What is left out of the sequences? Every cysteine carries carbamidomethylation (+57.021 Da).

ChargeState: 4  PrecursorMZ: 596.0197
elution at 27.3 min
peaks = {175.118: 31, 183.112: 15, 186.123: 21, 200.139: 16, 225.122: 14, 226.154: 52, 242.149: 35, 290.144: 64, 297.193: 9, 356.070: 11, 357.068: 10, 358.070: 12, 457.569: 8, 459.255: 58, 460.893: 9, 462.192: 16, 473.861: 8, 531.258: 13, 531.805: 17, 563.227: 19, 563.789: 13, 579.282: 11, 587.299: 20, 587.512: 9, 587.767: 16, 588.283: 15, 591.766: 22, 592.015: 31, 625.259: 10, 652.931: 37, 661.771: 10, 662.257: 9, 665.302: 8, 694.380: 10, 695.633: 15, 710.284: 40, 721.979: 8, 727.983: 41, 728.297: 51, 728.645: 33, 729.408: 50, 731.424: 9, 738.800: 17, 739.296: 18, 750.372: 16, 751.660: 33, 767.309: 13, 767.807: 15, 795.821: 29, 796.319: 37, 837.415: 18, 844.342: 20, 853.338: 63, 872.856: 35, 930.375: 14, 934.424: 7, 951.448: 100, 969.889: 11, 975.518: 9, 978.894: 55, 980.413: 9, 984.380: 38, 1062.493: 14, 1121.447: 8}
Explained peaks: 175.12 [y1]; 183.11 [b2-NH3]; 200.14 [b2]; 226.15 [int PK]; 290.14 [y2]; 297.19 [b3]; 462.19 [y4]; 473.86 [y14^3+]; 563.23 [y18^3+]; 587.30 [b14^2+]; 591.77 [p-NH3^4+]; 592.02 [p-NH3^4+ iso1]; 625.26 [y5]; 652.93 [y21^3+]; 661.77 [y13^2+]; 694.38 [b7]; 695.63 [y22^3+]; 710.28 [y14^2+]; 727.98 [y23^3+]; 738.80 [y15^2+]; 739.30 [y6]; 751.66 [y24^3+]; 767.31 [y16^2+]; 767.81 [y16^2+ iso1]; 795.82 [y17^2+]; 796.32 [y7]; 844.34 [y18^2+]; 853.34 [y8]; 872.86 [y19^2+]; 930.38 [y20^2+]; 951.45 [b21-H2O^2+]; 969.89 [y21-H2O^2+]; 978.89 [y21^2+]; 984.38 [y9]; 1121.45 [y10]
Match: KAPKPDGPGGGPGGSHMGGNYGDDR (confidence 0.99)
Modified residues: none
Chemical formula: C98H149N33O35S
Mass error: -4.9 ppm
Explained intensity: 66%
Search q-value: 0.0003
Observed mass: 2380.050 Da

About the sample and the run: Origin (species): Cricetulus griseus. The study asks how lowering culture temperature changes the proteome of a monoclonal antibody-producing CHO-K1 cell line. Shake-flask cultures were grown at 37 °C, and after 48 h some flasks were shifted to 31 °C while the others stayed at 37 °C. Cells were sampled for label-free LC-MS/MS proteomics. Cells were lysed in RIPA buffer with sonication, then digested with trypsin by semi-automated SP3. Peptides were separated by nano C18 reversed-phase LC with a 150 min gradient and analysed by Orbitrap DDA (top 20 HCD) in positive mode. Experimental condition: strain: CHO-K1 (monoclonal antibody producing); material: cells; medium: SFM-II; treatment: temperature shift to 31 °C. Cleaved with trypsin. The mass spectrometer used was Orbitrap Eclipse, with HCD as the fragmentation method.